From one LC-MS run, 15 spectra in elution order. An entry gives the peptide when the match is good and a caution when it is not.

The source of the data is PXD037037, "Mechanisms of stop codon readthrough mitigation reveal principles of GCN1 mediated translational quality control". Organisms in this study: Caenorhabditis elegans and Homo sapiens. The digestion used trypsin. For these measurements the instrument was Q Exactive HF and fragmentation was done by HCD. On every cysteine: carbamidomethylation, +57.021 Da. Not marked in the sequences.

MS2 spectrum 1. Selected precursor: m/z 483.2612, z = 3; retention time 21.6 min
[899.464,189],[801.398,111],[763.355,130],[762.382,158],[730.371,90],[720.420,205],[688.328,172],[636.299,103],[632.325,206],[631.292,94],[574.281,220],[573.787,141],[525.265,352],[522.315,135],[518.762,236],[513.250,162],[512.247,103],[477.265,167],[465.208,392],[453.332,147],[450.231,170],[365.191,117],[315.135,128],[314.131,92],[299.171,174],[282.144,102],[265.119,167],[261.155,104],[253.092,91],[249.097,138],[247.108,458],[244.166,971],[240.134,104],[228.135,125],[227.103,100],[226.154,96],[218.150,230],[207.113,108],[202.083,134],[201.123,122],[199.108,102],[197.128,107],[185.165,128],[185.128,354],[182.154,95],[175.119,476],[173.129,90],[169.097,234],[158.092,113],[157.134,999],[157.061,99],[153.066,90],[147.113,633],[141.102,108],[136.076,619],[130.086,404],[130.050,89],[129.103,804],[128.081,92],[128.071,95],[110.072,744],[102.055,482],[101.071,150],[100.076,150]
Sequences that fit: {"ALVQHHDAVTGTAK": "99%"}
Monoisotopic mass: 1446.7579 Da; Explained intensity: 41%; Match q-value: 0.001; Observed mass: 1446.762 Da; Specificity: one end was not made by the enzyme
Fragment annotation: [(157.134, "a2"), (129.103, "y1-18"), (110.072, "imm. H"), (147.113, "y1"), (130.086, "y1-17"), (185.128, "b2"), (518.762, "y10(2+)"), (218.150, "y2"), (574.281, "y11-17(2+)"), (632.325, "y12(2+)"), (899.464, "y9"), (450.231, "y9(2+)"), (477.265, "y5"), (101.071, "imm. Q"), (573.787, "y11-18(2+)"), (201.123, "y2-17"), (365.191, "int. VQH"), (801.398, "b7")]

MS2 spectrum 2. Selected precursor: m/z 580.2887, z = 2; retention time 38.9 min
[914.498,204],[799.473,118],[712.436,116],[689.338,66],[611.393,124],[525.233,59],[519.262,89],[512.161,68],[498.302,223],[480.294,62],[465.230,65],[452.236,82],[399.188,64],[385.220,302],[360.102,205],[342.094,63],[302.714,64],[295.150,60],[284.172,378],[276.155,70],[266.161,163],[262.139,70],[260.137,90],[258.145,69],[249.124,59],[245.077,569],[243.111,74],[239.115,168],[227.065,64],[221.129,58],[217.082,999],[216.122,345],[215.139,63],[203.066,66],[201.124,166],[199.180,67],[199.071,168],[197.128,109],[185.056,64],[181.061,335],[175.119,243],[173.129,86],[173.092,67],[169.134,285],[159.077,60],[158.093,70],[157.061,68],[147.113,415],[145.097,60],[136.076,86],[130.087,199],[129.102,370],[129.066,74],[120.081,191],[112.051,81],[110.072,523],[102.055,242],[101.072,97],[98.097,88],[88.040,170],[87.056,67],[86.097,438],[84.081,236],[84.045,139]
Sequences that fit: {"DEDSTILTHK at M+1": "99%"}
Monoisotopic mass: 1157.5564 Da; Explained intensity: 64%; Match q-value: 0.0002; Observed mass: 1158.563 Da (M+1 peak)
Fragment annotation: [(217.082, "a2"), (245.077, "b2"), (110.072, "imm. H"), (86.097, "imm. L/I"), (147.113, "y1"), (284.172, "y2"), (129.102, "y1-18"), (385.220, "y3"), (102.055, "imm. E"), (84.081, "imm. K-17"), (498.302, "y4"), (360.102, "b3"), (914.498, "y8"), (130.087, "y1-17"), (88.040, "a1"), (239.115, "int. TH"), (266.161, "y2-18"), (84.045, "imm. E-18"), (611.393, "y5"), (799.473, "y7"), (712.436, "y6"), (197.128, "int. TI-18"), (203.066, "int. DS"), (185.056, "int. DS-18"), (227.065, "b2-18"), (215.139, "int. TI"), (342.094, "b3-18"), (480.294, "y4-18")]

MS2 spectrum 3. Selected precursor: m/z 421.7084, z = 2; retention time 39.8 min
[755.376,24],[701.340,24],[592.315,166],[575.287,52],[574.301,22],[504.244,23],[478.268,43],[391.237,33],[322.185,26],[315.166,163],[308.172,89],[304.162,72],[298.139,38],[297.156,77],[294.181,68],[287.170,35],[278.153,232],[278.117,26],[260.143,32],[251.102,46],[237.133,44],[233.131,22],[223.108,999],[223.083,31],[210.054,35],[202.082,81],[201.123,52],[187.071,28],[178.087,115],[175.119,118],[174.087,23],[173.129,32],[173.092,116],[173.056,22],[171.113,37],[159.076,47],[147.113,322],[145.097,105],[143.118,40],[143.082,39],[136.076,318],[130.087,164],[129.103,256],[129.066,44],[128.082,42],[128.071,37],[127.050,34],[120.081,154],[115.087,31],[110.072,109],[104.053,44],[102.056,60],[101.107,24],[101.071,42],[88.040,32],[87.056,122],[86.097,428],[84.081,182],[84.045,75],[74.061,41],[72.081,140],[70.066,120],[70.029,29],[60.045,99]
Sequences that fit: {"SYNSIMK": "99%"}
Monoisotopic mass: 841.4004 Da; Explained intensity: 65%; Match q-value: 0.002; Observed mass: 841.402 Da; Specificity: one end was not made by the enzyme
Fragment annotation: [(223.108, "a2"), (86.097, "imm. L/I"), (147.113, "y1"), (136.076, "imm. Y"), (129.103, "y1-18"), (278.153, "y2"), (84.081, "imm. K-17"), (592.315, "y5"), (130.087, "y1-17"), (315.166, "int. NSI"), (87.056, "imm. N"), (60.045, "a1"), (202.082, "int. NS"), (297.156, "int. NSI-18"), (575.287, "y5-17"), (201.123, "int. SI"), (251.102, "b2"), (104.053, "imm. M"), (478.268, "y4"), (391.237, "y3"), (173.129, "int. SI-28"), (260.143, "y2-18"), (101.107, "imm. K"), (755.376, "y6"), (174.087, "int. NS-28"), (574.301, "y5-18")]

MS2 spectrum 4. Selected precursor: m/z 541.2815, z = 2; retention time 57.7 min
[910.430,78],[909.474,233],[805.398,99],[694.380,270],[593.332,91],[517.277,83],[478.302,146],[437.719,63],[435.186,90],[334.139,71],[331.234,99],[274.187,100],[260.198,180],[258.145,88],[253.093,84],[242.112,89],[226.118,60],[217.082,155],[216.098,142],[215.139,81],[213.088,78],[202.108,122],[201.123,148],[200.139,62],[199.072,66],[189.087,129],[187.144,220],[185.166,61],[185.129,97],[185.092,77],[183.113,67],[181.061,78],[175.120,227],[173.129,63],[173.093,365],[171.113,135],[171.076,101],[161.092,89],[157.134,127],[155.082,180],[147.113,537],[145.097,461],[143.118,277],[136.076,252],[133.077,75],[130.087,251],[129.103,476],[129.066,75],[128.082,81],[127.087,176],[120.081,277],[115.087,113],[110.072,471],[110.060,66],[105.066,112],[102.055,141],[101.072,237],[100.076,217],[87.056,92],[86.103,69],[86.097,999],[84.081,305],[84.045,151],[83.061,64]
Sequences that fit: {"ATSQTDFALK": "99%"}
Monoisotopic mass: 1080.5451 Da; Explained intensity: 51%; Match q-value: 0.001; Observed mass: 1080.548 Da; Specificity: one end was not made by the enzyme
Fragment annotation: [(86.097, "imm. L/I"), (147.113, "y1"), (129.103, "y1-18"), (145.097, "a2"), (173.093, "b2"), (84.081, "imm. K-17"), (120.081, "imm. F"), (694.380, "y6"), (130.087, "y1-17"), (101.072, "imm. Q"), (909.474, "y8"), (260.198, "y2"), (155.082, "b2-18"), (84.045, "imm. Q-17"), (478.302, "y4"), (331.234, "y3"), (593.332, "y5"), (435.186, "int. TDFA"), (242.112, "b3-18"), (334.139, "int. DFA")]

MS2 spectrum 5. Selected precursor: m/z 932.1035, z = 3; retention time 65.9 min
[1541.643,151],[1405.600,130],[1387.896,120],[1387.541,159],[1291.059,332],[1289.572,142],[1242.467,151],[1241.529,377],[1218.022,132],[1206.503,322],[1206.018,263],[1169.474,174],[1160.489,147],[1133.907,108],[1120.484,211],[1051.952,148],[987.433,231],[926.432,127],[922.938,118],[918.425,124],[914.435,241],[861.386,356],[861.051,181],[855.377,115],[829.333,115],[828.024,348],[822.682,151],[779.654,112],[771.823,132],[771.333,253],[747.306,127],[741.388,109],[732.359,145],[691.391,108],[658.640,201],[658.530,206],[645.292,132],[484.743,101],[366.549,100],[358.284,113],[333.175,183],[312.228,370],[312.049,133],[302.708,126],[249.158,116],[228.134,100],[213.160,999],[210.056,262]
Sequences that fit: {"LVVAGNHELGFDHDENQGERQDADK at M+1": "90%"}
Monoisotopic mass: 2792.2750 Da; Explained intensity: 55%; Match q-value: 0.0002; Observed mass: 2793.289 Da (M+1 peak)
Fragment annotation: [(213.160, "b2"), (1241.529, "y22(2+)"), (312.228, "b3"), (861.386, "y23(3+)+i"), (828.024, "y22(3+)"), (1291.059, "y23(2+)"), (1206.018, "y21(2+)"), (771.333, "y13(2+)"), (987.433, "y17(2+)"), (1120.484, "y19(2+)"), (333.175, "y3"), (861.051, "y23(3+)"), (1541.643, "y13"), (1051.952, "y18(2+)"), (732.359, "y6"), (1289.572, "y11"), (645.292, "y11(2+)"), (918.425, "y8"), (691.391, "b7"), (228.134, "int. VAG")]

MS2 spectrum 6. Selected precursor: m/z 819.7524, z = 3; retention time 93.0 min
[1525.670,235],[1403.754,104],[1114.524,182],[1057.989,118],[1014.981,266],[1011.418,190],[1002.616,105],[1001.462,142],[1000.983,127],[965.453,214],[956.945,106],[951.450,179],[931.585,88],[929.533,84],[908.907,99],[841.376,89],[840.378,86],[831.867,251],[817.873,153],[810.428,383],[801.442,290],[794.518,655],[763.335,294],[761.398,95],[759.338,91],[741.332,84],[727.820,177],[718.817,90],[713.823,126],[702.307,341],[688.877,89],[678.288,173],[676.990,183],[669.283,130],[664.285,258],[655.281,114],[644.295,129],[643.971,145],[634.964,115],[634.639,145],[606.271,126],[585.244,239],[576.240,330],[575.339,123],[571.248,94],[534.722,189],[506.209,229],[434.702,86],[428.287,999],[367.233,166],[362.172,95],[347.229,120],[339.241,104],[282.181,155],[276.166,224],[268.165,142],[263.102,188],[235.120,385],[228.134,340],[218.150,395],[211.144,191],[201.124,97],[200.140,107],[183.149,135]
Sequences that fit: {"EREATDGHDGTWVAHPGLVPLAK at M+1": "99%"}
Monoisotopic mass: 2455.2244 Da; Explained intensity: 60%; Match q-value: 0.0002; Observed mass: 2456.235 Da (M+1 peak)
Fragment annotation: [(428.287, "y4"), (794.518, "y8"), (218.150, "y2"), (235.120, "int. HP"), (702.307, "b6"), (576.240, "b11-18(2+)"), (763.335, "b14(2+)"), (1014.981, "b19(2+)"), (831.867, "b15(2+)"), (585.244, "b11(2+)"), (1525.670, "b14"), (506.209, "b9(2+)"), (965.453, "b18(2+)"), (211.144, "int. PL"), (1011.418, "b9"), (534.722, "b10(2+)"), (727.820, "b13(2+)"), (678.288, "b12(2+)"), (367.233, "int. PGLV"), (282.181, "int. PLA"), (268.165, "int. PGL"), (183.149, "int. PL-28"), (669.283, "b12-18(2+)"), (200.140, "y2-18"), (956.945, "b18-17(2+)"), (1002.616, "y10"), (908.907, "b17(2+)"), (201.124, "y2-17"), (759.338, "b7"), (718.817, "b13-18(2+)"), (931.585, "y9")]

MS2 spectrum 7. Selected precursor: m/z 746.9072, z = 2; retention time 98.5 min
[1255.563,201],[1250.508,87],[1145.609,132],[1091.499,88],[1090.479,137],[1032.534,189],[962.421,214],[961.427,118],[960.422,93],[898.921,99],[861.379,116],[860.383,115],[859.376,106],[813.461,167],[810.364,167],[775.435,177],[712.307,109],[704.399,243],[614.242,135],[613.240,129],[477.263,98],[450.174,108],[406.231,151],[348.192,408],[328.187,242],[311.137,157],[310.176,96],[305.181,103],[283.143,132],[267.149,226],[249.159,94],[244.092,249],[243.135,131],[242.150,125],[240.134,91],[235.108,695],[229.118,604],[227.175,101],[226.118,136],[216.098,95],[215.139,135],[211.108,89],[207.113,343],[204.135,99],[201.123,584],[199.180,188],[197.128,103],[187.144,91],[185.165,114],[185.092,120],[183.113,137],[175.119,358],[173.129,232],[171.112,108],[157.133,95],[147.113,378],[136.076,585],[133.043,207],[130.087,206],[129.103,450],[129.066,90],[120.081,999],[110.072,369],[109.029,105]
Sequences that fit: {"AYIIEQAGGLATTGK": "99%"}
Monoisotopic mass: 1491.7933 Da; Explained intensity: 34%; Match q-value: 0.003; Observed mass: 1491.800 Da; Specificity: one end was not made by the enzyme
Fragment annotation: [(235.108, "b2"), (136.076, "imm. Y"), (129.103, "y1-18"), (348.192, "b3"), (147.113, "y1"), (207.113, "a2"), (704.399, "y8"), (130.087, "y1-17"), (1032.534, "y11"), (775.435, "y9"), (406.231, "y4"), (1145.609, "y12"), (242.150, "int. GLA"), (305.181, "y3"), (204.135, "y2"), (477.263, "y5")]

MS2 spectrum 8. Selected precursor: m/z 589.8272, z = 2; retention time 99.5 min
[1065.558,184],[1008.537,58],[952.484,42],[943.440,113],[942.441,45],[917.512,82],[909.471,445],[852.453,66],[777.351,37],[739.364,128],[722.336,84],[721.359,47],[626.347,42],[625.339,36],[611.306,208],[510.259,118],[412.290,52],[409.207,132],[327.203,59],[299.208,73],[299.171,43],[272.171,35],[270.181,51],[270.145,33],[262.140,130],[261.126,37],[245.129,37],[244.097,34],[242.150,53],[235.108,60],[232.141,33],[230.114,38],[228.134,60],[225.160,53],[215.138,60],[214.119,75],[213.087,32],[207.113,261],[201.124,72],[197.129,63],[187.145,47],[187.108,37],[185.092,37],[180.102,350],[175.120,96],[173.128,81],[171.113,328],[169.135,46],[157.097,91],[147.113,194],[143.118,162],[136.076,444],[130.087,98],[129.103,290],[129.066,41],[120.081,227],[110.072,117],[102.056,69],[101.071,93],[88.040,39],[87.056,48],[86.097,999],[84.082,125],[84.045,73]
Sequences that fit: no peptide assigned
Observed mass: 1177.640 Da

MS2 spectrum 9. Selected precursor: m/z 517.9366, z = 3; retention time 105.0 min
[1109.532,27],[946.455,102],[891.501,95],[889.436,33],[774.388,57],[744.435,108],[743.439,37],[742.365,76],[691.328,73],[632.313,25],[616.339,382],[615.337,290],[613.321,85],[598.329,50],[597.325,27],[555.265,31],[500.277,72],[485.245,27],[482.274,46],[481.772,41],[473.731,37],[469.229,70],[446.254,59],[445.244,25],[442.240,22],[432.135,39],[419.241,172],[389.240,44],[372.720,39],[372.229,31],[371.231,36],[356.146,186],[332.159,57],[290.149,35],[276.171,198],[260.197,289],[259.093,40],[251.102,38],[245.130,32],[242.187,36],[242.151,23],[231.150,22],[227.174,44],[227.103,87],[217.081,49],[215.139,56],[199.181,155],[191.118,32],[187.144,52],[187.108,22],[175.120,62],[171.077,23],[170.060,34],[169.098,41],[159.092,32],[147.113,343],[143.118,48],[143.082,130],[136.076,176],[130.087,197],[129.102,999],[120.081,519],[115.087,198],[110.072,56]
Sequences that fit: {"PAYLTTTLSDNDLK": "90%"}
Monoisotopic mass: 1550.7828 Da; Explained intensity: 34%; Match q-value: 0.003; Observed mass: 1550.788 Da
Fragment annotation: [(129.102, "y1-18"), (147.113, "y1"), (260.197, "y2"), (130.087, "y1-17"), (136.076, "imm. Y"), (691.328, "y6"), (332.159, "b3"), (169.098, "b2"), (242.187, "y2-18"), (445.244, "b4")]

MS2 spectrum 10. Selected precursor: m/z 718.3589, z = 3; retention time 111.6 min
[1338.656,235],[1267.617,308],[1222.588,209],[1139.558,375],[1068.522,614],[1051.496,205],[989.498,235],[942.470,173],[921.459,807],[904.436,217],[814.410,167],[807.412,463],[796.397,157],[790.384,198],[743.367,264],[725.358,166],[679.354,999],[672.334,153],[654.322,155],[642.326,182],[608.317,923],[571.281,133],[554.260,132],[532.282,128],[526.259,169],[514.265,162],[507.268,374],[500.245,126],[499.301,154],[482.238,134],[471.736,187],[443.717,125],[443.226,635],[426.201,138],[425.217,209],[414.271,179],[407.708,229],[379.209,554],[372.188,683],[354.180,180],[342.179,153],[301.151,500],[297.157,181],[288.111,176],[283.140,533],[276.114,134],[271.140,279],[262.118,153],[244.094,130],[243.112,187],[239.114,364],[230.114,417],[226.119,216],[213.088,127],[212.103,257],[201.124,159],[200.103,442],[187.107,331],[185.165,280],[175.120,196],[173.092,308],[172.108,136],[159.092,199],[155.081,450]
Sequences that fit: {"ATQAATQAAAGAAFNQATQGRF at M+1": "99%"}
Monoisotopic mass: 2151.0457 Da; Explained intensity: 72%; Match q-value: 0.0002; Observed mass: 2152.055 Da (M+1 peak)
Fragment annotation: [(679.354, "y6"), (608.317, "y5"), (921.459, "y8"), (372.188, "b4"), (443.226, "b5"), (1068.522, "y9"), (379.209, "y3"), (283.140, "b3-18"), (301.151, "b3"), (807.412, "y7"), (155.081, "b2-18"), (200.103, "int. QA"), (230.114, "int. TQ"), (1139.558, "y10"), (507.268, "y4"), (1267.617, "y12"), (173.092, "b2"), (271.140, "int. QAA"), (743.367, "b8"), (212.103, "int. TQ-18"), (1338.656, "y13"), (904.436, "y8-17"), (425.217, "b5-18"), (1051.496, "y9-17"), (790.384, "y7-17"), (354.180, "b4-18"), (942.470, "b11"), (526.259, "b6-18"), (814.410, "b9"), (725.358, "b8-18"), (796.397, "b9-18"), (654.322, "b7-18"), (262.118, "int. FN"), (342.179, "int. QAAA"), (672.334, "b7"), (426.201, "b5-17"), (172.108, "int. QA-28")]

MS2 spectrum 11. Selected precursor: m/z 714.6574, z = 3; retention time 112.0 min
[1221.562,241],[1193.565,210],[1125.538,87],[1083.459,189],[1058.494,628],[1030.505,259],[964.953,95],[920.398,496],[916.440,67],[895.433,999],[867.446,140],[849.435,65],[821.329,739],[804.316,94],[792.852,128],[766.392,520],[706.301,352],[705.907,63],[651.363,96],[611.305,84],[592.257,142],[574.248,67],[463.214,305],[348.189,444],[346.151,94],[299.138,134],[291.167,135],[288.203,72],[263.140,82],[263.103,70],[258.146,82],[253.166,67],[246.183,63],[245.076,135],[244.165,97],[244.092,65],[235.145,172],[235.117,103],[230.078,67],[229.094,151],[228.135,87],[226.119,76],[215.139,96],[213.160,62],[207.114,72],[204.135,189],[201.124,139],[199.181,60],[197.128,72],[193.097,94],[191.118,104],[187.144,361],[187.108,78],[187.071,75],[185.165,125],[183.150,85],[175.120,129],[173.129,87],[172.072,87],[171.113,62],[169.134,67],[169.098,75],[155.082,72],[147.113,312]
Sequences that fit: {"IRSFFDEYYVDNEDGSGK at M+1": "99%"}
Monoisotopic mass: 2139.9385 Da; Explained intensity: 66%; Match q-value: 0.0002; Observed mass: 2140.950 Da (M+1 peak)
Fragment annotation: [(895.433, "b7"), (821.329, "y8"), (1058.494, "b8"), (766.392, "b6"), (920.398, "y9"), (348.189, "y4"), (706.301, "y7"), (147.113, "y1"), (463.214, "y5"), (1030.505, "a8"), (1221.562, "b9"), (1193.565, "a9"), (1083.459, "y10"), (204.135, "y2"), (235.145, "int. YV-28"), (592.257, "y6"), (245.076, "int. DE"), (291.167, "y3"), (651.363, "b5"), (263.140, "int. YV"), (187.108, "y2-17"), (263.103, "int. FD"), (253.166, "b2-17"), (230.078, "int. DN"), (574.248, "y6-18"), (244.092, "int. NE")]

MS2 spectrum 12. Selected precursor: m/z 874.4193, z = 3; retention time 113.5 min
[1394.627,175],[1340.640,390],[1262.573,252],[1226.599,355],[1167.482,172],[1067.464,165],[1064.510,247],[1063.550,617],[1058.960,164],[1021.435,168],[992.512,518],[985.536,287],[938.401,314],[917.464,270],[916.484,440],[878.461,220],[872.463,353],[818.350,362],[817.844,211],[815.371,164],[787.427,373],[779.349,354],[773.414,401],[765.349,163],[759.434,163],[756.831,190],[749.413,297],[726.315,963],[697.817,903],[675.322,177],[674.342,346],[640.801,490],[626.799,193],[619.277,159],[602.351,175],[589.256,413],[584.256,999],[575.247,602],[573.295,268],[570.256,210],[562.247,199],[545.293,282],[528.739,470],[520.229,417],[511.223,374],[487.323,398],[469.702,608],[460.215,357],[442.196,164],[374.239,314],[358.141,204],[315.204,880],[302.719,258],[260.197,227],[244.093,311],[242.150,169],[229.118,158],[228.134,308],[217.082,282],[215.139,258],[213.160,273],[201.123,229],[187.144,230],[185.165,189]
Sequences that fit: {"RSTDITIECGEEN[+0.9840]ELVEVTEPAK at M+1": "85%"}
Monoisotopic mass: 2619.2222 Da; Explained intensity: 25%; Observed mass: 2620.236 Da (M+1 peak)
Fragment annotation: [(315.204, "y3"), (916.484, "b8"), (773.414, "y7"), (1340.640, "y12-18"), (787.427, "b7"), (818.350, "b14(2+)"), (460.215, "b4"), (872.463, "y8"), (674.342, "b6"), (545.293, "y5"), (573.295, "b5"), (1262.573, "b11"), (201.123, "y2-17"), (442.196, "b4-18"), (759.434, "a7")]

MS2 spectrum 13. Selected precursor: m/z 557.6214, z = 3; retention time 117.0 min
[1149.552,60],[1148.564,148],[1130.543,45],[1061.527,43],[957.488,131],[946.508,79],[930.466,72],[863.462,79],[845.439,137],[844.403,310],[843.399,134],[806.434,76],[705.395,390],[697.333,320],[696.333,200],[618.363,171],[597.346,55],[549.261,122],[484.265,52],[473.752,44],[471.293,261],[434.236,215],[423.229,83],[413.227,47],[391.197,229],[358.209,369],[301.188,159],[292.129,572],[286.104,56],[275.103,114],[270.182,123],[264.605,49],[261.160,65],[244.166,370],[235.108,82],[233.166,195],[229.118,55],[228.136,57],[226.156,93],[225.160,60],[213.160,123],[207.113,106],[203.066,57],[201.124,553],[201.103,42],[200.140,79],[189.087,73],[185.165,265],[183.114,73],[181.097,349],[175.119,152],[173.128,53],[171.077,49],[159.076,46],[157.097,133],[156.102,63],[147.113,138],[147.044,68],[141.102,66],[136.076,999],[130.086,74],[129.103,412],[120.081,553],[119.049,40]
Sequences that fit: {"YQVISDTGTSFLGGPK at M+1": "99%"}
Monoisotopic mass: 1668.8359 Da; Explained intensity: 70%; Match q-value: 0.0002; Observed mass: 1669.842 Da (M+1 peak)
Fragment annotation: [(136.076, "imm. Y"), (292.129, "b2"), (120.081, "imm. F"), (201.124, "int. IS"), (129.103, "y1-18"), (705.395, "y7"), (244.166, "y2"), (358.209, "y4"), (185.165, "int. VI-28"), (471.293, "y5"), (391.197, "b3"), (233.166, "int. FL-28"), (618.363, "y6"), (301.188, "y3"), (1148.564, "y12-18"), (147.113, "y1"), (213.160, "int. VI"), (275.103, "b2-17"), (207.113, "int. SF-28"), (226.156, "y2-18"), (423.229, "y9-18(2+)"), (235.108, "int. SF"), (200.140, "int. QV-28"), (946.508, "y10-18"), (863.462, "y9"), (130.086, "y1-17"), (189.087, "int. TS"), (183.114, "int. IS-18"), (261.160, "int. FL"), (1149.552, "y12-17"), (228.136, "int. QV"), (203.066, "int. SD"), (173.128, "int. IS-28"), (171.077, "int. TS-18"), (159.076, "int. TG"), (473.752, "y10-18(2+)"), (1061.527, "y11-18")]

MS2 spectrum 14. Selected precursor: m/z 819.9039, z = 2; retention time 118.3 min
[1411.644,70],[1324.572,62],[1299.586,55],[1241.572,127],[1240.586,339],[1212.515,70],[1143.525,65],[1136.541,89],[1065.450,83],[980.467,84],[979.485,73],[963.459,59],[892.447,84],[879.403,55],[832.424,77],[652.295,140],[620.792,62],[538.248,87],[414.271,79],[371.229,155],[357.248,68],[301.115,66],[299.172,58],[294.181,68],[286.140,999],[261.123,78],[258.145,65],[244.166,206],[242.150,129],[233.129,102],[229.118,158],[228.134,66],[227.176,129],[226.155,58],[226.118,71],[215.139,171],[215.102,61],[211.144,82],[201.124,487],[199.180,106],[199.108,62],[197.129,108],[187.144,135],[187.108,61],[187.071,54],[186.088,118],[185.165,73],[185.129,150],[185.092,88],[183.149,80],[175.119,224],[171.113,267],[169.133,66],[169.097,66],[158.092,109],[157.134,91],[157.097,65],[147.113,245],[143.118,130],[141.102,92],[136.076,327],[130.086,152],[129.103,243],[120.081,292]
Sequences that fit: {"VADIPYTNINN[+0.9840]EFK": "90%", "VADIPYTNIN[+0.9840]NEFK": "5%"}
These differ only in where the modification sits.
Monoisotopic mass: 1637.7937 Da; Explained intensity: 55%; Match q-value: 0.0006; Observed mass: 1637.793 Da
Fragment annotation (best match): [(286.140, "b3"), (201.124, "int. DI-28"), (1240.586, "y10"), (136.076, "imm. Y"), (120.081, "imm. F"), (171.113, "b2"), (147.113, "y1"), (129.103, "y1-18"), (229.118, "int. DI"), (130.086, "y1-17"), (652.295, "y5"), (143.118, "a2"), (233.129, "int. PY-28"), (538.248, "y4"), (980.467, "y8"), (211.144, "int. IP"), (183.149, "int. IP-28"), (261.123, "int. PY"), (294.181, "y2"), (228.134, "int. NI"), (1143.525, "y9"), (258.145, "a3"), (620.792, "y10(2+)"), (187.071, "int. AD")]

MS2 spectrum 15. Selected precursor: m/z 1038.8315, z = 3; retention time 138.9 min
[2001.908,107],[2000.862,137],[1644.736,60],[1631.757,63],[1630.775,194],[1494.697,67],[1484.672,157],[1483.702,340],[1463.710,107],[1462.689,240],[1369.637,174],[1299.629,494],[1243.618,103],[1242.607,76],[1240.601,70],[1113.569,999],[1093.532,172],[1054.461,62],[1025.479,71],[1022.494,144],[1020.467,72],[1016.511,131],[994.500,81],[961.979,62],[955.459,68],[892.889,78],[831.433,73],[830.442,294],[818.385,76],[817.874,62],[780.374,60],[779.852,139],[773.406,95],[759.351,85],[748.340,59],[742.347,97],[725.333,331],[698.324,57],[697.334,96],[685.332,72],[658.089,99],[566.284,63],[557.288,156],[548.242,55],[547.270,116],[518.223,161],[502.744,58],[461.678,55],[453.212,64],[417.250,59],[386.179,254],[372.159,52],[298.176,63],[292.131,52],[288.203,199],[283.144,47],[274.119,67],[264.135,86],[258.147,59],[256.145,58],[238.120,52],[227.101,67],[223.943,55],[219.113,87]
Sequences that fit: {"RNDPNQPTVAFENPAYGEPWGGAEVEIR at M+1": "98%"}
Monoisotopic mass: 3112.4639 Da; Explained intensity: 69%; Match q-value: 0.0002; Observed mass: 3113.473 Da (M+1 peak)
Fragment annotation: [(1113.569, "y10"), (1299.629, "y12"), (1483.702, "b13"), (725.333, "b6"), (830.442, "y8"), (386.179, "b3"), (1462.689, "y13"), (288.203, "y2"), (1630.775, "y15"), (1369.637, "b12"), (1093.532, "b10"), (518.223, "int. PAYGE"), (557.288, "y10(2+)"), (1022.494, "b9"), (1016.511, "y9"), (547.270, "b10(2+)"), (1243.618, "y11+i"), (742.347, "b13(2+)"), (697.334, "a6"), (773.406, "y7"), (219.113, "int. AF"), (994.500, "a9"), (1242.607, "y11"), (685.332, "b12(2+)"), (1240.601, "b11"), (227.101, "int. EP"), (453.212, "b8-18(2+)"), (298.176, "int. PTV"), (817.874, "b15-17(2+)"), (417.250, "y3"), (502.744, "b9-18(2+)")]